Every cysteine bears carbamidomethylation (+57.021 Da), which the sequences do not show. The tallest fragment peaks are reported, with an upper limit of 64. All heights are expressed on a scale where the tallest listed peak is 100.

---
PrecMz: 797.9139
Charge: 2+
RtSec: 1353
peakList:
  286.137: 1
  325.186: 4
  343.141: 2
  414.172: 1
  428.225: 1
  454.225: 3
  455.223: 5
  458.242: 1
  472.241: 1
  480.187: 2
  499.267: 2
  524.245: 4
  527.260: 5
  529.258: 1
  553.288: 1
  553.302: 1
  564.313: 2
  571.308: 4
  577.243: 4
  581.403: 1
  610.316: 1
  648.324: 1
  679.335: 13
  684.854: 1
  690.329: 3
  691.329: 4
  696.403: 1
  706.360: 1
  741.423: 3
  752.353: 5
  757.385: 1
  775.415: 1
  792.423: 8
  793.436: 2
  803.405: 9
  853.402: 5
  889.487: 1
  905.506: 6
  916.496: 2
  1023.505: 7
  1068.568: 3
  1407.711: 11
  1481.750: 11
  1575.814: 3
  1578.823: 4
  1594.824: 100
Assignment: LPNMAYIIN(+0.98)GVNFK
Est. probability: 0.98
Modified residues: deamidation on N9; Theoretical neutral mass: 1593.8225 Da; Bond coverage: 7 of 13; Source protein: non-specific protein-tyrosine kinase (Amuc_2078, B2UPB6); Species: Akkermansia muciniphila; Observed mass: 1593.813 Da; Residues whose order the peaks leave open: P2-N3, M4-A5, G10-K14
Annotated peaks: int(IN(+0.98)G) at 286.137; b3+ at 325.186; int(PNM) at 343.141; int(NMAY) at 480.187; a5+ at 499.267; b5+ at 527.260; y5+ at 564.313; int(PNMAY) at 577.243; y6+ at 679.335; b6+ at 690.329; a7+ at 775.415; y7+ at 792.423; b7+ at 803.405; y8+ at 905.506; b8+ at 916.496; y9+ at 1068.568; y13+ at 1481.750; parent+ at 1594.824

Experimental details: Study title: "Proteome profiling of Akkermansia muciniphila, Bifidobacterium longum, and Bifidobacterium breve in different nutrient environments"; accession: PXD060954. Taxonomy: Akkermansia muciniphila ATCC BAA-835. Conditions of this sample: strain: ATCC BAA-835; treatment: monoculture; medium: BHI base medium; material: cell pellet; time: 24 h. Enzyme: trypsin. MS instrument: timsTOF Pro.